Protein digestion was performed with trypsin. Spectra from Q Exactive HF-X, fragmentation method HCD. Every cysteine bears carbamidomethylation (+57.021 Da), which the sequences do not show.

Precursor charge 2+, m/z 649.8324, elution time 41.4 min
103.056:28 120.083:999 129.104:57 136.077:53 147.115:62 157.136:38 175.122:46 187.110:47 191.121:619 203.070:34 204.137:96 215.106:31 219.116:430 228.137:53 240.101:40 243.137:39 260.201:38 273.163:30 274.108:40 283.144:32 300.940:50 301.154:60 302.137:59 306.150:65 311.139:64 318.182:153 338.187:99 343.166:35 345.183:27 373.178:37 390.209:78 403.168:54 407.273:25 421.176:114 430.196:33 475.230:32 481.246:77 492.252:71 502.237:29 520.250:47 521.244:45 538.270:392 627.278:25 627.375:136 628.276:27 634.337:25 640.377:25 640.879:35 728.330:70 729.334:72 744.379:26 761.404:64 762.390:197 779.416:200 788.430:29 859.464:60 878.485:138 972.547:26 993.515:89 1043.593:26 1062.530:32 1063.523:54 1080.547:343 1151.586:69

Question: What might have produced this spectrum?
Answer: FASDVQLGYNGK - very high, 99%

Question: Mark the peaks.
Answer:
- immonium F, 120.083
- y(1)-H2O, 129.104
- immonium Y, 136.077
- y(1), 147.115
- y(2)-NH3, 187.110
- a(2), 191.121
- int. SD, 203.070
- y(2), 204.137
- int. DV, 215.106
- b(2), 219.116
- int. VQ, 228.137
- int. ASD, 274.108
- y(3)-NH3, 301.154
- int. SDV, 302.137
- b(3), 306.150
- y(3), 318.182
- int. DVQ, 343.166
- int. ASDV, 373.178
- y(7)²⁺, 390.209
- b(4)-H2O, 403.168
- b(4), 421.176
- int. SDVQ, 430.196
- y(4), 481.246
- a(5), 492.252
- b(5)-H2O, 502.237
- b(5), 520.250
- y(5)-NH3, 521.244
- y(5), 538.270
- y(7)-NH3, 762.390
- y(7), 779.416
- y(8), 878.485
- y(9), 993.515
- y(10)-H2O, 1062.530
- y(10)-NH3, 1063.523
- y(10), 1080.547
- y(11), 1151.586

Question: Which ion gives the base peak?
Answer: m/z 120.083 represents immonium F, namely the immonium ion of phenylalanine.

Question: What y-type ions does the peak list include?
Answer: y1, y2, y3, y4, y5, y7, y8, y9, y10 and y11.